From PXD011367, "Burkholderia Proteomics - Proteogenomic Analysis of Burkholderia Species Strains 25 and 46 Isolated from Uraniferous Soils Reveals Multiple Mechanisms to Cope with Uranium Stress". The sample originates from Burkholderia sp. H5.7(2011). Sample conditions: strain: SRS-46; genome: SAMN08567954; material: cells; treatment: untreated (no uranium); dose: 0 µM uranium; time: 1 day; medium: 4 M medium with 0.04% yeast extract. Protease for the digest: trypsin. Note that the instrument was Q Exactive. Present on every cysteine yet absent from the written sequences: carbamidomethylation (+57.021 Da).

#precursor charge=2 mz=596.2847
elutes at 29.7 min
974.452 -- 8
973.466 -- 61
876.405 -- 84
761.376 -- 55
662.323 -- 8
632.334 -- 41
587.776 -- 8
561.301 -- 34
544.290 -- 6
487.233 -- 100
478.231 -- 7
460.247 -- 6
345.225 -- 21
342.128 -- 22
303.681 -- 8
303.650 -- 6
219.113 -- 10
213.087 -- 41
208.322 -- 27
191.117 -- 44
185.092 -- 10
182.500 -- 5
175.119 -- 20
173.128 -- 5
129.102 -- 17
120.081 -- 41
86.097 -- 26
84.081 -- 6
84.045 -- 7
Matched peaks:
84.045  E-H2O immonium
120.081  F immonium
175.119  y1
185.092  internal-PD-CO
191.117  a2
213.087  internal-PD
219.113  b2
342.128  internal-PDE
345.225  y3
460.247  y4
478.231  y9-H2O²⁺
487.233  y9²⁺
561.301  y5
587.776  p-NH3²⁺
632.334  y6
761.376  y7
876.405  y8
973.466  y9
Likeliest peptide: FAPDEATDVAR [99%]
Calculated mass: 1190.5568 Da | Mass error: -1.6 ppm | Intensity explained: 84% | Cleavages seen: 8 of 10 | Stretches of unproven order: F1-A2, V9-A10